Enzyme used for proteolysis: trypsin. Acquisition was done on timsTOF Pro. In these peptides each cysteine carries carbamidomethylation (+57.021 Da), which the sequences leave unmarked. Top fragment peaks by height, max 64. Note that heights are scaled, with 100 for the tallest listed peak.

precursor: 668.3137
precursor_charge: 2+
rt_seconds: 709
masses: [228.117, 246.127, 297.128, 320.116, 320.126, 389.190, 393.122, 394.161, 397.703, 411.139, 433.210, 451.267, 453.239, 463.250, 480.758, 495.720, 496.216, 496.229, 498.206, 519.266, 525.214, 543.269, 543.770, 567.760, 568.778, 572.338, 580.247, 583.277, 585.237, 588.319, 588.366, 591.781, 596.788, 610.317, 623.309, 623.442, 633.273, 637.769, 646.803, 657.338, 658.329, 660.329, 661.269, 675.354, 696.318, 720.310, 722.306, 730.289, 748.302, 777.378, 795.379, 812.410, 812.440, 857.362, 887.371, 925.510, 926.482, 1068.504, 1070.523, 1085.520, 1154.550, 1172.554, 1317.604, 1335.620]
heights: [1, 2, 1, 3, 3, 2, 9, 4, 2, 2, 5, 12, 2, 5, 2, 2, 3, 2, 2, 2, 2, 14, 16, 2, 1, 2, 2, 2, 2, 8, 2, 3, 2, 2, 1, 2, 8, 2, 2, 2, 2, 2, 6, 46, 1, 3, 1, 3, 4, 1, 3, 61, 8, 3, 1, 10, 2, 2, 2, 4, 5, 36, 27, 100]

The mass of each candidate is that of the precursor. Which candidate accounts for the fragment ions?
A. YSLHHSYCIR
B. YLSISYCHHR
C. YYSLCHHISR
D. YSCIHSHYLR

Choose D, YSCIHSHYLR.

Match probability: 99%
Marked peaks: 451.267 = y3+, 588.319 = y4+, 675.354 = y5+, 812.410 = y6+, 463.250 = y7++, 1085.520 = y8+, 543.269 = y8++, 1172.554 = y9+, 661.269 = b5+, 748.302 = b6+, 657.338 = y5-H2O+, 658.329 = y5-NH3+, 795.379 = y6-NH3+, 397.703 = y6-H2O++, 1068.504 = y8-NH3+, 1154.550 = y9-H2O+, 393.122 = b3-H2O+, 730.289 = b6-H2O+, 633.273 = a5+, 720.310 = a6+, 1335.620 = precursor+, 498.206 = internal SCIH, 525.214 = internal HSHY, 543.770 = y8++ iso1